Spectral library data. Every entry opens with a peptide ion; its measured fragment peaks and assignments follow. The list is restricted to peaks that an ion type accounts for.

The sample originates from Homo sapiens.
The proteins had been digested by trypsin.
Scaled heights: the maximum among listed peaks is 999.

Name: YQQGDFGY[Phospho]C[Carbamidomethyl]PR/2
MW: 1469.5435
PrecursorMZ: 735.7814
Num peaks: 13
292.128 144 b2
590.225 354 y9 2+
645.726 150 y10-NH3 2+
721.300 156 b6-H2O
726.778 216 precursor-H2O 2+
727.270 533 precursor-NH3 2+
732.249 787 y5
879.316 592 y6
994.350 212 y7
1051.373 999 y8
1161.438 276 y9-H2O
1162.398 535 y9-NH3
1179.435 219 y9
Confidence in the match: high, 99%

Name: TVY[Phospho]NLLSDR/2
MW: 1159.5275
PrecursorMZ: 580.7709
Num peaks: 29
201.121 11 b2
358.083 45 internal Y[Phospho]N
377.179 120 y3
444.156 102 b3
457.149 30 internal VY[Phospho]N
471.167 21 internal Y[Phospho]NL
490.266 277 y4
521.737 34 y8-NH3 2+
530.202 57 a4
530.250 66 y8 2+
540.183 25 b4-H2O
541.169 16 b4-NH3
558.197 59 b4
570.230 18 internal VY[Phospho]NL
571.764 57 precursor-H2O 2+
584.249 17 internal Y[Phospho]NLL
603.348 91 y5
643.288 36 a5
653.269 41 b5-H2O
654.250 14 b5-NH3
671.283 131 b5
700.368 27 y6-NH3
717.390 212 y6
784.368 21 b6
942.400 15 y7-H2O
943.399 70 y7-NH3
960.420 999 y7
1059.488 41 y8
1160.539 501 precursor
Confidence in the match: high, 99%